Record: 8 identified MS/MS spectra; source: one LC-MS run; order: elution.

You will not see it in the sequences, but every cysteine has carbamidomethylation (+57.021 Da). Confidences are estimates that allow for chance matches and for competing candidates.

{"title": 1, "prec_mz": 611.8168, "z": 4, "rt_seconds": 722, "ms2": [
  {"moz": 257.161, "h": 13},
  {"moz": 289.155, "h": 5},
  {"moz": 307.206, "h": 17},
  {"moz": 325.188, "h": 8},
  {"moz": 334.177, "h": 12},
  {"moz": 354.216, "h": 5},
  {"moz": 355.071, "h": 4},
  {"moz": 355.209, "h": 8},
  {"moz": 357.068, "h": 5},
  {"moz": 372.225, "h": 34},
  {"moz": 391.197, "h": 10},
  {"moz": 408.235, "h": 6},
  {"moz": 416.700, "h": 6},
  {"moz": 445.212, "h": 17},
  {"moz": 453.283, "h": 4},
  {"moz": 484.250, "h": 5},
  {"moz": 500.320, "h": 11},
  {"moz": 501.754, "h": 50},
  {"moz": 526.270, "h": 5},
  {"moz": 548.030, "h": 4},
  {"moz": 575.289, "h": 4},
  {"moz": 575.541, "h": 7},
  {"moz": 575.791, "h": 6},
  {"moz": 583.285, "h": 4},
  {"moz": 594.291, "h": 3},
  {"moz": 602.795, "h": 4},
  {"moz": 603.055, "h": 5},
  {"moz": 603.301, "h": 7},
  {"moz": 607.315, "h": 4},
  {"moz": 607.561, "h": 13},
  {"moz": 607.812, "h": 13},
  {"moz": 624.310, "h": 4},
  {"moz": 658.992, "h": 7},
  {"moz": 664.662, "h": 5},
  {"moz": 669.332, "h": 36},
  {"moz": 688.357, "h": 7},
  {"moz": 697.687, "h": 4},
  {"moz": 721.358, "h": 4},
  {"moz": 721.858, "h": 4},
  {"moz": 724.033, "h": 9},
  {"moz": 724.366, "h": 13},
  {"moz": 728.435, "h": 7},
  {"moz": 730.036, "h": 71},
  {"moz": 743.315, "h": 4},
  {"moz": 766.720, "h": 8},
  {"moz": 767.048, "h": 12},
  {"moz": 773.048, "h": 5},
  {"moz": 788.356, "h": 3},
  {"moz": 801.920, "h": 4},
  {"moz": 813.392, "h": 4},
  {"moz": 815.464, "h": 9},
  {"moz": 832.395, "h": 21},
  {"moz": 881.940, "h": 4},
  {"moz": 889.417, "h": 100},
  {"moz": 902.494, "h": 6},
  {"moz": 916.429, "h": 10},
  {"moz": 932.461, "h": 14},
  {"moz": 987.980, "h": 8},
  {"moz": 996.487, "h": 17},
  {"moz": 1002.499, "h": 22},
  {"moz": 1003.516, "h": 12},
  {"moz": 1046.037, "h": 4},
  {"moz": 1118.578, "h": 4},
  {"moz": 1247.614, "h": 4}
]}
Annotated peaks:
257.161  b2
307.206  y6(2+)
325.188  internal-QPV
354.216  b3
372.225  y4
408.235  y8(2+)
453.283  b4
500.320  y5
526.270  b9-H2O(2+)
607.315  parent-H2O(4+)
607.561  parent-NH3(4+)
607.812  parent-NH3(4+)+i
624.310  y12(2+)
664.662  y18(3+)
688.357  y13(2+)
697.687  y19(3+)
721.358  b12(2+)
721.858  b12(2+)+i
724.033  b19(3+)
724.366  b19(3+)+i
728.435  y7
730.036  y20(3+)
766.720  b21(3+)
767.048  b21(3+)+i
801.920  y15(2+)
815.464  y8
881.940  y16(2+)
902.494  y9
916.429  b16(2+)
932.461  y17(2+)
987.980  y18-NH3(2+)
996.487  y18(2+)
1118.578  y11
1247.614  y12
Best match: KQPVQTCNLKEDTSSDIKPGAK [99%]
Bond coverage: 18 of 21 | Source protein: GAF domain-containing protein (MXAN_3134, Q1D7N6) | Species: Myxococcus xanthus
Likely co-fragmented peptide: GYIGYGQEHAK (2+, m/z 611.80): b3 334.177, y3 355.209, b4 391.197, y4 484.250, y6 669.332, y7 832.395, y8 889.417, y9 1002.499

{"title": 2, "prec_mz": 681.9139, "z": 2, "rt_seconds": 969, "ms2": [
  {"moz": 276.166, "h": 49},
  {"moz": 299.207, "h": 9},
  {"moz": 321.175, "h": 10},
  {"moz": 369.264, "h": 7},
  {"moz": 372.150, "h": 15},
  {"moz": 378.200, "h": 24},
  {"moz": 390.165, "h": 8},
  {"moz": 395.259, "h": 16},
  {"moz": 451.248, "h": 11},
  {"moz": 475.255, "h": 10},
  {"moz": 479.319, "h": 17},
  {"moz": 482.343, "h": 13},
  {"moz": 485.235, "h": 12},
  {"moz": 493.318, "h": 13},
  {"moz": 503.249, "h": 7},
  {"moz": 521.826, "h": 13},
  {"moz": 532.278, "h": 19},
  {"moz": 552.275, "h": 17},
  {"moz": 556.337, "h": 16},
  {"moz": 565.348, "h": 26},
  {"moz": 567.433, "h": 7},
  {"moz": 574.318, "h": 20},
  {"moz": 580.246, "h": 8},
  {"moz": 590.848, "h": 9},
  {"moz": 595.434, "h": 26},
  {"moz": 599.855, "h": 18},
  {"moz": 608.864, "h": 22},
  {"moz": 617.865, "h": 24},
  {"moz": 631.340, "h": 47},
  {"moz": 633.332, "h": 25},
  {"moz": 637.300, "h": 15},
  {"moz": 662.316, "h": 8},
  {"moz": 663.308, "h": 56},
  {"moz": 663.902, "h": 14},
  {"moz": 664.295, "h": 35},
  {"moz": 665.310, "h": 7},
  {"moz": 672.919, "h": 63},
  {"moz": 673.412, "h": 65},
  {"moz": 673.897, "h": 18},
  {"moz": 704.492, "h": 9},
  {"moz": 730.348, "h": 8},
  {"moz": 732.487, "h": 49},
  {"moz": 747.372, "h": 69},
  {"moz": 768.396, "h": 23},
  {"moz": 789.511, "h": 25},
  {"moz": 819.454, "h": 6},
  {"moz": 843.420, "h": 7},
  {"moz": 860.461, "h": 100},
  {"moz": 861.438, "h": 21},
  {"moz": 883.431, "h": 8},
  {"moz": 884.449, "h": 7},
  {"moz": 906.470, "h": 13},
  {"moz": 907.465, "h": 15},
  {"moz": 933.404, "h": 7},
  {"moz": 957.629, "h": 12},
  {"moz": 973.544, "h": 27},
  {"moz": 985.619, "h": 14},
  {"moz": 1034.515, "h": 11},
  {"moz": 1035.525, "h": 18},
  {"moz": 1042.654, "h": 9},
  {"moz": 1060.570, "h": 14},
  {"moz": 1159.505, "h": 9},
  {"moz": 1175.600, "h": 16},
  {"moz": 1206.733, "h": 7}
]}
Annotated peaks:
321.175  y3
369.264  b3
378.200  y4
395.259  b7(2+)
482.343  b4
493.318  b9(2+)
521.826  b10(2+)
556.337  b11-H2O(2+)
565.348  b11(2+)
567.433  a5
574.318  y6
595.434  b5
599.855  b12-H2O(2+)
608.864  b12(2+)
631.340  y7
672.919  parent-H2O(2+)
673.412  parent-NH3(2+)
704.492  a6
732.487  b6
768.396  y8
789.511  b7
957.629  a9
985.619  b9
1042.654  b10
1206.733  y12
Best match: RVILLHGPVGSSK [99%]
Bond coverage: 10 of 12 | Source protein: PrkA protein (prkA, Q1D060) | Species: Myxococcus xanthus
Likely co-fragmented peptide: STNSIINTGTAAGR (2+, m/z 681.85): b4 390.165, b5 503.249, y7 633.332, y8 747.372, y9 860.461, y10 973.544, y11 1060.570

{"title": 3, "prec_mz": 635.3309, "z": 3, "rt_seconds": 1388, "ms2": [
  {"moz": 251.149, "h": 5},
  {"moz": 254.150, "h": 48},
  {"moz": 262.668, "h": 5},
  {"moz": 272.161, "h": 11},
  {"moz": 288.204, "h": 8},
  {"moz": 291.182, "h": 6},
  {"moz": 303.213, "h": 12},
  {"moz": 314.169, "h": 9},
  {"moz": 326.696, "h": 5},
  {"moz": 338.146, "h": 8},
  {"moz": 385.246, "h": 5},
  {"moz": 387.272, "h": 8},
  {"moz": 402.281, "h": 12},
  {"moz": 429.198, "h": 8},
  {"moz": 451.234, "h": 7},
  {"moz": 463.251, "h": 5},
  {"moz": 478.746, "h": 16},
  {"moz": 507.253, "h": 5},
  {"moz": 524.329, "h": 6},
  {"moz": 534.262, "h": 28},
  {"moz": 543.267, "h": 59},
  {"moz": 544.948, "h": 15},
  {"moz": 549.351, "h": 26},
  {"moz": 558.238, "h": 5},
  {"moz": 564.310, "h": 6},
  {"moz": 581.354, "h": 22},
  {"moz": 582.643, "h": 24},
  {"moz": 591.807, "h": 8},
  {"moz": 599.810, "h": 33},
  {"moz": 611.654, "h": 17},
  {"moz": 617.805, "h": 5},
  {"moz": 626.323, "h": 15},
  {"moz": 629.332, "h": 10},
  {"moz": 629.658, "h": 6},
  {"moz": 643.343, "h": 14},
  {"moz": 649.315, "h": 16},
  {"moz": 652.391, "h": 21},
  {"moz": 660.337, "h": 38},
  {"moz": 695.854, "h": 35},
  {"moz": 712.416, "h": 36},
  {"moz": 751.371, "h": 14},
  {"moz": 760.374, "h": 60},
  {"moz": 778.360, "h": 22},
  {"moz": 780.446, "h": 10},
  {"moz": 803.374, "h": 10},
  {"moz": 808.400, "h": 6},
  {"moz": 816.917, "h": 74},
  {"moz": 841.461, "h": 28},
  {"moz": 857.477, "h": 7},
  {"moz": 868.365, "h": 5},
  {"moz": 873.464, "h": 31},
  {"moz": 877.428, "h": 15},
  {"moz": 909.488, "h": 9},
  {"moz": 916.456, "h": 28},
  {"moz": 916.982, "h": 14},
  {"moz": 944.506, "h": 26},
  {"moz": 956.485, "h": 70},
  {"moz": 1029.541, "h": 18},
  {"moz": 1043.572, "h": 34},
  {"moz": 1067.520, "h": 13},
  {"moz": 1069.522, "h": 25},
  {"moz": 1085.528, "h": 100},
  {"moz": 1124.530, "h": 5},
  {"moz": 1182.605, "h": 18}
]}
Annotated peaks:
251.149  internal-HL
254.150  b3-H2O
262.668  y4(2+)
272.161  b3
288.204  y2
291.182  y5(2+)
314.169  internal-LEA
326.696  y6(2+)
338.146  internal-EAH
385.246  b4
387.272  y3
451.234  internal-LEAH
524.329  y4
544.948  y14(3+)
581.354  y5
582.643  y15(3+)
591.807  y10(2+)
611.654  y16(3+)
617.805  b11-H2O(2+)
629.332  parent-H2O(3+)
629.658  parent-NH3(3+)
652.391  y6
660.337  y11(2+)
695.854  y12(2+)
751.371  y13-H2O(2+)
760.374  y13(2+)
780.446  y7
808.400  y14-NH3(2+)
816.917  y14(2+)
873.464  y15(2+)
909.488  y8
916.982  y16(2+)
1069.522  y9
1124.530  b10
1182.605  y10
Best match: ASLLEAHLCEQAGHVLR [99%]
Bond coverage: 15 of 16 | Source protein: Polyketide synthase (MXAN_4528, Q1D3S7) | Species: Myxococcus xanthus
Likely co-fragmented peptide: VQVSTLPLEER (2+, m/z 635.85): y5 643.343, y7 857.477, y8 944.506, y9 1043.572

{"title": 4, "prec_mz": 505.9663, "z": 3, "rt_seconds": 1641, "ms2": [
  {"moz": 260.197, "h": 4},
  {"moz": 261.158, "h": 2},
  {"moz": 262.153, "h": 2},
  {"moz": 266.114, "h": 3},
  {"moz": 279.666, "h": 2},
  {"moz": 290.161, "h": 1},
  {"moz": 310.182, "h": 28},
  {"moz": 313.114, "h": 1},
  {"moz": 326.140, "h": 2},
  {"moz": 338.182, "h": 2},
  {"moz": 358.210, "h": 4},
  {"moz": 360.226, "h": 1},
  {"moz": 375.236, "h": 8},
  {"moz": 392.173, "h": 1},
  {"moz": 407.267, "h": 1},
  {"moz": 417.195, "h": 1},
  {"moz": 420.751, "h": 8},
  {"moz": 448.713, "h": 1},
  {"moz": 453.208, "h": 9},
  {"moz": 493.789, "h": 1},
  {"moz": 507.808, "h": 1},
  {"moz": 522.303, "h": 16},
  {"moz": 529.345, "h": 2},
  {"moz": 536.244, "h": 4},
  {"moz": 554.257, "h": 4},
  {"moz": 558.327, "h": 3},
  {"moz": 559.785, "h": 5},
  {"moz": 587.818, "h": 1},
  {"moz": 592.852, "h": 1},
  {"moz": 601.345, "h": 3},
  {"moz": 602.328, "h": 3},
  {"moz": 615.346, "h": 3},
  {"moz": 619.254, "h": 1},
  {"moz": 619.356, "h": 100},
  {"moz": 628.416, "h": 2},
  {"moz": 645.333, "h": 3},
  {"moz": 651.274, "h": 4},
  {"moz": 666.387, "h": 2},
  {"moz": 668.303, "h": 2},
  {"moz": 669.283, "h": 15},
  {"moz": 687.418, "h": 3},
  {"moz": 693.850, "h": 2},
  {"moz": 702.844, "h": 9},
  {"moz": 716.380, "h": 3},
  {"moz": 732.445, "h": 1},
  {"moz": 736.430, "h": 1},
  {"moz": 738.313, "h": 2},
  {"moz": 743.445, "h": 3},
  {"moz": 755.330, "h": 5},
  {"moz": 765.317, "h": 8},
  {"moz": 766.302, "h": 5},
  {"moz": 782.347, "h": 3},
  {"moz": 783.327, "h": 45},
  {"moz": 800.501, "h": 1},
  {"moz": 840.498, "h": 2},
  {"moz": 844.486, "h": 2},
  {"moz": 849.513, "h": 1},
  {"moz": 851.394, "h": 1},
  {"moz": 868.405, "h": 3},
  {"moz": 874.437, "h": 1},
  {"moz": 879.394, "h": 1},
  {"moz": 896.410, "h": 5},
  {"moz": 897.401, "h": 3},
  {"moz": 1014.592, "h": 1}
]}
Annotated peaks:
261.158  y2
279.666  y5(2+)
360.226  y3
558.327  y5
602.328  y12(2+)
615.346  y6
687.418  b7
716.380  y7
800.501  b8
Best match: KLAFGLGLTGPTVNK [90%]
Bond coverage: 7 of 14 | Source protein: Succinate--CoA ligase [ADP-forming] subunit beta (sucC, Q1D6I9) | Species: Myxococcus xanthus
Likely co-fragmented peptide: HSLDTNNIPFLSR (3+, m/z 505.26): y2 262.153, b3 338.182, y3 375.236, b4 453.208, y4 522.303, b5 554.257, y5 619.356, b6 668.303, y6 732.445, b7 782.347

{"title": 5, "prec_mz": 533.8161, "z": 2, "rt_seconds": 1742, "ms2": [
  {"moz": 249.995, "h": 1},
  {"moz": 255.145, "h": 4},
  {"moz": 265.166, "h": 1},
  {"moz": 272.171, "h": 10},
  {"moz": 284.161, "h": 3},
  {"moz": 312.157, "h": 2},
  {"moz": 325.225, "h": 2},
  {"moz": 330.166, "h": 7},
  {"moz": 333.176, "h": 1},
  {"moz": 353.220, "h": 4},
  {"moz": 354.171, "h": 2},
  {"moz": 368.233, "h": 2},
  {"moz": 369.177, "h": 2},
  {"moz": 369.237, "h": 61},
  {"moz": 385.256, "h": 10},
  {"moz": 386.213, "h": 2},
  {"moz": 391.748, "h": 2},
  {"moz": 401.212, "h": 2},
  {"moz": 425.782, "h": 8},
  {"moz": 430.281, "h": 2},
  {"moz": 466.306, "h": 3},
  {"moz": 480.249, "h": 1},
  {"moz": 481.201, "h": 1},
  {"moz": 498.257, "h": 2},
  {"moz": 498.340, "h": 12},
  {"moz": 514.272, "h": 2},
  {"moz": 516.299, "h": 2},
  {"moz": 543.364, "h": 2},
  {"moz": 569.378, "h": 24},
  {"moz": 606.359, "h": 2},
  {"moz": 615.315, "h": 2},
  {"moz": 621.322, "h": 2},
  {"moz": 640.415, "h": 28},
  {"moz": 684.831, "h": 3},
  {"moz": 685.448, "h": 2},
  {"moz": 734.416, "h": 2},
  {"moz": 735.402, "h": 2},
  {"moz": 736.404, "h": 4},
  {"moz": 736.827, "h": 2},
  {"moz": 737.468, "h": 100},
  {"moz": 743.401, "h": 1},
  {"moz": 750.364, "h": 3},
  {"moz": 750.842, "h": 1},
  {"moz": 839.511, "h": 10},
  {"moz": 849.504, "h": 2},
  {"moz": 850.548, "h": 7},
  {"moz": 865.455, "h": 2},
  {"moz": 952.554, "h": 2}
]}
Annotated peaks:
255.145  y2-NH3
272.171  y2
312.157  b3-H2O
330.166  b3
353.220  internal-LPAA
368.233  y3-NH3
369.237  y7(2+)
385.256  y3
425.782  y8(2+)
466.306  internal-PAALL
480.249  b5-H2O
498.257  b5
498.340  y4
569.378  y5
640.415  y6
737.468  y7
850.548  y8
Best match: TDLPAALLPR [99%]
Bond coverage: 7 of 9 | Source protein: UDP-N-acetylmuramate--L-alanine ligase (murC, Q1D0T1) | Species: Myxococcus xanthus

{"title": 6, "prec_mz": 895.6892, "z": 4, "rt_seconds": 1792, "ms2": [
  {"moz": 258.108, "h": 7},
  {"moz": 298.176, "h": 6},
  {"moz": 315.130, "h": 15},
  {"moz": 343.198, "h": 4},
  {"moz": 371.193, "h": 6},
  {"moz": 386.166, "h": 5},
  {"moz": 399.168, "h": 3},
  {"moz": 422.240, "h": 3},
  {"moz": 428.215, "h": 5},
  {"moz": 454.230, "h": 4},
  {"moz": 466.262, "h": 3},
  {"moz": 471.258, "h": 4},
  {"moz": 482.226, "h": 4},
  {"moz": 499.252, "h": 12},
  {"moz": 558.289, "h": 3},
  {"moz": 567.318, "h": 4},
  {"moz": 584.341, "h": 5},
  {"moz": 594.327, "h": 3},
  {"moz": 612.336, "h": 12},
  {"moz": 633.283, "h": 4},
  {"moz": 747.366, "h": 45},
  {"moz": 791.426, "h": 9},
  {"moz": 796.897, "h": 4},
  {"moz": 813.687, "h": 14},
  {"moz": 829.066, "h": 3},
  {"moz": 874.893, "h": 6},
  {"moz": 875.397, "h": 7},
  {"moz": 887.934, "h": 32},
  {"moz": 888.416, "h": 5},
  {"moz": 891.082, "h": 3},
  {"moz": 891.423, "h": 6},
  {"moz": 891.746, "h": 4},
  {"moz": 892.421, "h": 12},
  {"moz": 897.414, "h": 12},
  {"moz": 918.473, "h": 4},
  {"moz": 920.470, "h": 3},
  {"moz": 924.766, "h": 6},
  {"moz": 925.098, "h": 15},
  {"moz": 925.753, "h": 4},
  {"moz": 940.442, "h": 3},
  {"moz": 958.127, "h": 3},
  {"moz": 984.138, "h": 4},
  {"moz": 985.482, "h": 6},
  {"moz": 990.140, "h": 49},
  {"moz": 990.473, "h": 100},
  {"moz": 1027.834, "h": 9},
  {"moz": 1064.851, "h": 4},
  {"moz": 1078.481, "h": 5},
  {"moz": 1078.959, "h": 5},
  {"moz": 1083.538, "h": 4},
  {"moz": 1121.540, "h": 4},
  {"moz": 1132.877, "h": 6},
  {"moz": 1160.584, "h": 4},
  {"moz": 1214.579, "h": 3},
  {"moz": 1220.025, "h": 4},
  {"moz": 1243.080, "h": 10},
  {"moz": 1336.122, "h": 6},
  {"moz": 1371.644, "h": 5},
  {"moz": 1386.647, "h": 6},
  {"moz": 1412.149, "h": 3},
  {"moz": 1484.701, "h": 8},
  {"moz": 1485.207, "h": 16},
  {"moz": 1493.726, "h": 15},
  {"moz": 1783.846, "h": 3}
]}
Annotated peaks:
258.108  internal-AGE
298.176  internal-PVT
315.130  internal-GEQ
343.198  a4
371.193  b4
386.166  internal-AGEQ
428.215  internal-GEQL
471.258  a5
482.226  b5-NH3
499.252  b5
584.341  a6
594.327  b6-H2O
612.336  b6
791.426  y7
891.082  y24(3+)
891.423  y24(3+)+i
892.421  y16(2+)
920.470  y8
924.766  y25(3+)
925.098  y25(3+)+i
990.140  y27(3+)
990.473  y27(3+)+i
1027.834  y28(3+)
1083.538  y9
1121.540  y20(2+)
1214.579  y22(2+)
1243.080  y23(2+)
1336.122  y24(2+)
1386.647  y25(2+)
1484.701  y27(2+)
1485.207  y27(2+)+i
1783.846  y16
Best match: LAGEQLPVTWGGESWGKPGESSDKYEPESAFIK [90%]
Bond coverage: 12 of 32 | Source protein: DUF2169 domain-containing protein (MXAN_7132, Q1CWH8) | Species: Myxococcus xanthus

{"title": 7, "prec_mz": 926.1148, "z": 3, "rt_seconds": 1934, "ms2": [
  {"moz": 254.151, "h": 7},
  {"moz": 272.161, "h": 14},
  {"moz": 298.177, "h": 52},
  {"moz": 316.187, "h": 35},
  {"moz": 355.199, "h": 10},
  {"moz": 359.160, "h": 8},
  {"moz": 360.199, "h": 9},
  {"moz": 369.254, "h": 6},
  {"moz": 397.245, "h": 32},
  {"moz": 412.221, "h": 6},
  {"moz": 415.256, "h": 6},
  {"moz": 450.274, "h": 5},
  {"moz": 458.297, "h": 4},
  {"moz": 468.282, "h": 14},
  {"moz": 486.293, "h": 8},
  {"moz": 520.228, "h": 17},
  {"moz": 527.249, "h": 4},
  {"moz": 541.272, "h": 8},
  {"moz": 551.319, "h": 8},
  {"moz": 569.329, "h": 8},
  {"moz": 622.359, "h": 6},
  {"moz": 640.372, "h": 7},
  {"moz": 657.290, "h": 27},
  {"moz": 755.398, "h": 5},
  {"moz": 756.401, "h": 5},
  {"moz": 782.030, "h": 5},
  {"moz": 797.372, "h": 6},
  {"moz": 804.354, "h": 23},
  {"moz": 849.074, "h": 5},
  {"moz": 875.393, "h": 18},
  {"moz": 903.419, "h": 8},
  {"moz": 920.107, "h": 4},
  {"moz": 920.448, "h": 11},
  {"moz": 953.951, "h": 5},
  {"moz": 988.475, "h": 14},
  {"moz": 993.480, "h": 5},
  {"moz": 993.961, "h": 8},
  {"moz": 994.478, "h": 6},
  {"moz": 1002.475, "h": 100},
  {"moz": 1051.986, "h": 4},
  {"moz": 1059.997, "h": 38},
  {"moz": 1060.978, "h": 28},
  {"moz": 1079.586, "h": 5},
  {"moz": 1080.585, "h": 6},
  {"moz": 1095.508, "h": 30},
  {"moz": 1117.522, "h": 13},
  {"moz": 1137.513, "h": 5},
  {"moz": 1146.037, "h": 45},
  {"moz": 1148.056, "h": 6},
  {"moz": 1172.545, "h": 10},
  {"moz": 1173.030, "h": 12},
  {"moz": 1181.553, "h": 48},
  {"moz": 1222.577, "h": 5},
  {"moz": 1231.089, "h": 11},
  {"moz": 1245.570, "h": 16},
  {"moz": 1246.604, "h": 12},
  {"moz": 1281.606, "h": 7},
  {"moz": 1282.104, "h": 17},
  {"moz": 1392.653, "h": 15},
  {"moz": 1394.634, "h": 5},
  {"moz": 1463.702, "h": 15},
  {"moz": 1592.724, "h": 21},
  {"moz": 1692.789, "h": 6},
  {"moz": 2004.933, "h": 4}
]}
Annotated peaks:
254.151  internal-TVA-H2O
272.161  internal-TVA
298.177  b3-H2O
316.187  b3
359.160  internal-ATAD
360.199  y3
397.245  b4-H2O
412.221  internal-PTNV
415.256  b4
458.297  a5
468.282  b5-H2O
486.293  b5
520.228  y4
569.329  b6-H2O
640.372  b7-H2O
657.290  y5
755.398  b8-H2O
804.354  y6
875.393  y7
903.419  y15(2+)
920.107  parent-H2O(3+)
920.448  parent-NH3(3+)
953.951  y16(2+)
988.475  y8
993.480  y17-H2O(2+)
993.961  y17-NH3(2+)
1002.475  y17(2+)
1059.997  y18(2+)
1095.508  y19(2+)
1117.522  y9
1137.513  y20-NH3(2+)
1146.037  y20(2+)
1172.545  y21-H2O(2+)
1173.030  y21-NH3(2+)
1181.553  y21(2+)
1222.577  y22-NH3(2+)
1231.089  y22(2+)
1245.570  y10
1281.606  y23(2+)
1282.104  y23(2+)+i
1392.653  y11
1463.702  y12
1592.724  y13
Best match: TLTVATADPTNVEAFQELAFHCGQR [99%]
Bond coverage: 20 of 24 | Source protein: General secretory system II protein E, N-terminal domain protein (MXAN_3836, Q1D5Q5) | Species: Myxococcus xanthus

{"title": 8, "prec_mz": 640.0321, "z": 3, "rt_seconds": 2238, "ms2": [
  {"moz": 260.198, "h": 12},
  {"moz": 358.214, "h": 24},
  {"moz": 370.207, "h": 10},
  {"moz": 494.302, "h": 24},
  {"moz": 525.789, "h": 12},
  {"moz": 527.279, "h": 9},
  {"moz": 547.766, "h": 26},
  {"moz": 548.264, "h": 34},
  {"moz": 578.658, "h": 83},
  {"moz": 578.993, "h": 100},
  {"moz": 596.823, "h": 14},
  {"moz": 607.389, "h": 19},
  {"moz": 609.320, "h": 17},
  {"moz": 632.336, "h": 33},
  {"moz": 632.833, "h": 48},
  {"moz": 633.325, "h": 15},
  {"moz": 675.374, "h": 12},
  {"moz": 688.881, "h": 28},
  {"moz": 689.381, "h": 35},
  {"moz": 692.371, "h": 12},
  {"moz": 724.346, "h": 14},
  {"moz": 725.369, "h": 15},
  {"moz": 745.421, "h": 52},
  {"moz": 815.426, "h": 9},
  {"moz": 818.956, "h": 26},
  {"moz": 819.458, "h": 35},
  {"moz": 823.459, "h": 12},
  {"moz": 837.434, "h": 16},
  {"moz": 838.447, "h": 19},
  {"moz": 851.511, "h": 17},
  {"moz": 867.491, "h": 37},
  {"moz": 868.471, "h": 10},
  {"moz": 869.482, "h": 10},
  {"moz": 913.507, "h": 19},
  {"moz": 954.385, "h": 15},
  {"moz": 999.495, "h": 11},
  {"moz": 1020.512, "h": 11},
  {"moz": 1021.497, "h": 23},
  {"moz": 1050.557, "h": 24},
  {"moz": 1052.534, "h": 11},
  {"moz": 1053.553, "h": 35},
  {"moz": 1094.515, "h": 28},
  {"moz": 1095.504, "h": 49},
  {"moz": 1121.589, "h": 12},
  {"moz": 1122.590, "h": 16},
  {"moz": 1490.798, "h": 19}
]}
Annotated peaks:
358.214  internal-LPF
494.302  b10-H2O(2+)
525.789  y9(2+)
578.658  y16(3+)
578.993  y16(3+)+i
596.823  y11(2+)
632.336  y12(2+)
632.833  y12(2+)+i
688.881  y13(2+)
689.381  y13(2+)+i
745.421  y14(2+)
818.956  y15(2+)
819.458  y15(2+)+i
867.491  y16(2+)
913.507  y8
1050.557  y9
1121.589  y10
1122.590  y10+i
Best match: ALPFLLAAAHADEQLLPK [99%]
Bond coverage: 9 of 17 | Source protein: Bacterial transcriptional activator domain-containing protein (MXAN_3497, Q1D6N2) | Species: Myxococcus xanthus
Likely co-fragmented peptide: VQAAGPVSLPCLDFMGVR (3+, m/z 639.66): b4 370.207, y5 609.320, y6 724.346, y7 837.434, y9 1094.515

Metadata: The material is from Myxococcus xanthus DK 1622. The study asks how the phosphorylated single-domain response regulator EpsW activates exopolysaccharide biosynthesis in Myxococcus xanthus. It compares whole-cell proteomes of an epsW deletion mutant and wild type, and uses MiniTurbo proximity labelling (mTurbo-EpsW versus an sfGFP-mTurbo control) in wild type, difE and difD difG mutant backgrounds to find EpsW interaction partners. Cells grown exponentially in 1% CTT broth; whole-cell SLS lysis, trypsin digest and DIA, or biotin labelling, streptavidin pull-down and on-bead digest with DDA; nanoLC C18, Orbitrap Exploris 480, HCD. Recorded for this sample: strain: DK1622 background; material: cells. The protein sample was treated with trypsin for digestion. Spectra were recorded on Orbitrap Exploris 480 using HCD fragmentation.